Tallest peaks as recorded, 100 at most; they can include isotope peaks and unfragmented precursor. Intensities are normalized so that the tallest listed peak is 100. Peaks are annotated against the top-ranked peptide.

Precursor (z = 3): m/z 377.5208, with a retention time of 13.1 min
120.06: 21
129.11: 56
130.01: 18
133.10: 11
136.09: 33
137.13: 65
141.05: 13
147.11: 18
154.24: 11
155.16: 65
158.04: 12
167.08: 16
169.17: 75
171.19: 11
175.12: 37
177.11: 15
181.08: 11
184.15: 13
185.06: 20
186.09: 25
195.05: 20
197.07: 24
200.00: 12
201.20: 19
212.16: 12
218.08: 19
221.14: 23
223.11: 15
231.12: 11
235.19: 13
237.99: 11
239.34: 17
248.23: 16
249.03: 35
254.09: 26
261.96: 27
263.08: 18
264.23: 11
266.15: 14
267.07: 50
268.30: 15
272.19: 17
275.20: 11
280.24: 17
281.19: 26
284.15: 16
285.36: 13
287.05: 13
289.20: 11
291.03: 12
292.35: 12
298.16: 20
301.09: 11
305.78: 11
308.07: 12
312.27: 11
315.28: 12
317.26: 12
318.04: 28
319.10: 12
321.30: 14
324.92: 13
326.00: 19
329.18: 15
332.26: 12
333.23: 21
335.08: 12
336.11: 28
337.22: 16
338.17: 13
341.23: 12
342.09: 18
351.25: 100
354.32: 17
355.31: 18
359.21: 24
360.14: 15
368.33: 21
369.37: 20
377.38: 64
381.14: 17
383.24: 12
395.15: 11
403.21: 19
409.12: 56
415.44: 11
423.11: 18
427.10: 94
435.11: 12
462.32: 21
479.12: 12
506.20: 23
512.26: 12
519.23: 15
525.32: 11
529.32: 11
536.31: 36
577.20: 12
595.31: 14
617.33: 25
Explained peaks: 155.16 [y1] | 254.09 [y2] | 351.25 [y3] | 536.31 [y5] | 267.07 [b2] | 427.10 [b3] | 595.31 [b5] | 137.13 [y1-18] | 249.03 [b2-18] | 409.12 [b3-18] | 506.20 [b4-18]
Top hit: EHC(+57.02)PAGQPVK(+8.01) [99%]
Bond coverage: 6 of 9 | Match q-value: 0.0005 | Source protein: Pre-mRNA-processing-splicing factor 8 (PRPF8, Q6P2Q9) | Location: 433-442 | Measured neutral mass: 1129.541 Da | Residues the ladder does not order: E1-H2, P4-A5, G6-Q7

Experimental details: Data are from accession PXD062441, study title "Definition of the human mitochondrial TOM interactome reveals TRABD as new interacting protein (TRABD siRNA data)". Sample: Homo sapiens. Sample conditions: strain: HEK293 Flp-In T-REx; material: whole cell lysate; medium: SILAC DMEM high glucose with 10% dialyzed FBS; time: 72 h after siRNA transfection; silac mix: TRABD siRNA versus non-targeting siRNA. Protease: trypsin. Recorded with HCD fragmentation (instrument: Orbitrap Ascend). Low-resolution MS/MS; allow 0.5 m/z on fragment masses.